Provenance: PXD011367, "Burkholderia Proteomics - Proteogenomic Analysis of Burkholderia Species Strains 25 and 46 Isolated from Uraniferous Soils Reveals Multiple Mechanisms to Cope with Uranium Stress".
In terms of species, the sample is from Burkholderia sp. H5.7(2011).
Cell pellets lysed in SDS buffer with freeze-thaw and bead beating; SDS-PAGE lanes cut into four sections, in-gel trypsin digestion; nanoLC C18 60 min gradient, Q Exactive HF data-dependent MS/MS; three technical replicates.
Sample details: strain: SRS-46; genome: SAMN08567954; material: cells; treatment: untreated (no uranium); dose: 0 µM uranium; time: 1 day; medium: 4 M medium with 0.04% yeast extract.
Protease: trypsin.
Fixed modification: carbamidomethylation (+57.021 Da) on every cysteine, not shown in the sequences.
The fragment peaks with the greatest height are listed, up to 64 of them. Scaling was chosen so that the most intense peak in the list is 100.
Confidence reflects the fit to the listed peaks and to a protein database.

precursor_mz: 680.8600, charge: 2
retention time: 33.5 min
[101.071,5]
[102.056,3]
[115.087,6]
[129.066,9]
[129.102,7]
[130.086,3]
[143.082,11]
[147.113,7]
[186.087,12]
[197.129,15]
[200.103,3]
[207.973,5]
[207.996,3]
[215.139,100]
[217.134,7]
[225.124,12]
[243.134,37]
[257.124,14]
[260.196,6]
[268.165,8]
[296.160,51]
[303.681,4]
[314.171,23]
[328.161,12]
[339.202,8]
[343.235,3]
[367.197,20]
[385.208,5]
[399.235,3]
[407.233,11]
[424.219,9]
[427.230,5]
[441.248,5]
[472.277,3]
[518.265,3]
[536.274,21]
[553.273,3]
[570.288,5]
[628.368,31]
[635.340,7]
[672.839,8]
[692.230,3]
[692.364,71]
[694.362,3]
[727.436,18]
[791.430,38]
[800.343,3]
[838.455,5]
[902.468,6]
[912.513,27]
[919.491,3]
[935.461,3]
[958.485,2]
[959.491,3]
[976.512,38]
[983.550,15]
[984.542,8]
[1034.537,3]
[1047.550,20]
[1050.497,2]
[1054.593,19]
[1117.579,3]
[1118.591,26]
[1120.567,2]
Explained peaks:
  147.113 y1
  260.196 y2
  407.233 y3
  536.274 y4
  635.340 y5
  692.364 y6
  791.430 y7
  919.491 y8
  976.512 y9
  1047.550 y10
  1118.591 y11
  243.134 b2
  314.171 b3
  385.208 b4
  570.288 b6
  129.102 y1-H2O
  130.086 y1-NH3
  343.235 y3-CH4SO
  472.277 y4-CH4SO
  518.265 y4-H2O
  628.368 y6-CH4SO
  727.436 y7-CH4SO
  902.468 y8-NH3
  912.513 y9-CH4SO
  959.491 y9-NH3
  983.550 y10-CH4SO
  1054.593 y11-CH4SO
  225.124 b2-H2O
  296.160 b3-H2O
  367.197 b4-H2O
  424.219 b5-H2O
  102.056 a1
  215.139 a2
  115.087 internal AA-CO
  129.066 internal AG
  143.082 internal AA
  186.087 internal GQ
  200.103 internal AAG
  257.124 internal AGQ
  328.161 internal AAGQ
  101.071 Imm-Q
Ranking: {"EIAAGQVGVEM(+15.99)LK": 0.99}
Modified residues: oxidation on M11
Formula: C58H101N15O20S
Calculated mass: 1359.7068 Da
Explained intensity: 87%
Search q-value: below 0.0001